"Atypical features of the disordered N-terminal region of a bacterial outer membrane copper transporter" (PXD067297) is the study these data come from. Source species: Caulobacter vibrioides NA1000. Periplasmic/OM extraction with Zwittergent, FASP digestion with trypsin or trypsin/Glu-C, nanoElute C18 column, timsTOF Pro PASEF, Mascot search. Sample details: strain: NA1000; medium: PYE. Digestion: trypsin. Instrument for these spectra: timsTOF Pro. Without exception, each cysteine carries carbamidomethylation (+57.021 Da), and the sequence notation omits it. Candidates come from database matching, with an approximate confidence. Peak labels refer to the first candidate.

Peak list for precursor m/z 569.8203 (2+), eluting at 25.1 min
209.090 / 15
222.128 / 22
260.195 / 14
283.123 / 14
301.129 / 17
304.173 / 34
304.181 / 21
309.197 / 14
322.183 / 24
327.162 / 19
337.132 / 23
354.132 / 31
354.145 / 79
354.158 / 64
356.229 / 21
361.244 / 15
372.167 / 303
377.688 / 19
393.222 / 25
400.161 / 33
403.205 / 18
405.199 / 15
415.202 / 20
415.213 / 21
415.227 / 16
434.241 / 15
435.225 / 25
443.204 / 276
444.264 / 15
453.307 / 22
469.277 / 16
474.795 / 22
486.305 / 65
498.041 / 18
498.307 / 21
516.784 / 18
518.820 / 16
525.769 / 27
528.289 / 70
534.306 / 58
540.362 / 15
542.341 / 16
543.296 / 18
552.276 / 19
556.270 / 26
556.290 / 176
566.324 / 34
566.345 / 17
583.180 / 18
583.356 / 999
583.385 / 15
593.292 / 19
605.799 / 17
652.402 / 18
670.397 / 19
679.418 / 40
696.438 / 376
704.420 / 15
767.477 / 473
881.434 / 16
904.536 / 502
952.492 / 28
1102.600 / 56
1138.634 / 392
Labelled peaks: [(486.305, "y4"), (583.356, "y5"), (696.438, "y6"), (767.477, "y7"), (904.536, "y8"), (534.306, "y9++"), (372.167, "b3"), (443.204, "b4"), (556.290, "b5"), (469.277, "y4-NH3"), (566.324, "y5-NH3"), (679.418, "y6-NH3"), (444.264, "y8-NH3++"), (354.158, "b3-H2O"), (528.289, "a5"), (1138.634, "prec"), (301.129, "internal-YH")]
Peptide call: AYHALPPLTR
Probability correct: 99%
Mods: none
Molecular formula: C53H83N15O13
Error: -3.0 ppm
Explained intensity: 79%
Protein's organism: Caulobacter vibrioides
Measured neutral mass: 1137.626 Da
Stretches of unproven order: P7-R10